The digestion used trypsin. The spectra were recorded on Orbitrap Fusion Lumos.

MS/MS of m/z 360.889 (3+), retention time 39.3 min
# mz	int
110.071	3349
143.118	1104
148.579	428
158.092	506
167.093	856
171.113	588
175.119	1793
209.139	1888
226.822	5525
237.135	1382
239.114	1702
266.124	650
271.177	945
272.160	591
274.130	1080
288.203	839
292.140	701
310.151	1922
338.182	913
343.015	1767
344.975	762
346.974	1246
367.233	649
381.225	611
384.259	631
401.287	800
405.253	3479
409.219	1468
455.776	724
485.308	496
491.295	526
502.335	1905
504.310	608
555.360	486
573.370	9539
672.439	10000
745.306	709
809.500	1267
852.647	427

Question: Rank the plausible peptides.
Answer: VATHVATILR
How sure: 0.99
Could also be: nothing close

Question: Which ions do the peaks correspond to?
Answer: 110.071 Imm-H; 143.118 a2; 158.092 y1-NH3; 171.113 b2; 175.119 y1; 209.139 int. HV-CO; 237.135 int. HV; 239.114 int. TH; 271.177 y2-NH3; 272.160 b3; 288.203 y2; 292.140 int. ATH-H2O; 310.151 int. ATH; 338.182 int. THV; 381.225 a4; 384.259 y3-NH3; 401.287 y3; 405.253 y7^2+; 409.219 b4; 455.776 y8^2+; 485.308 y4-NH3; 491.295 y9^2+; 502.335 y4; 555.360 y5-H2O; 573.370 y5; 672.439 y6; 809.500 y7

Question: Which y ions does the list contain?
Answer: y1, y2, y3, y4, y5, y6, y7, y8 and y9.

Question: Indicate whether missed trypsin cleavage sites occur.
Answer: Zero.

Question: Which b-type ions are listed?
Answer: b2, b3 and b4.

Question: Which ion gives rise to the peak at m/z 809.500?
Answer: It is y7 at m/z 809.500: the last 7 residues (HVATILR), charge 1+.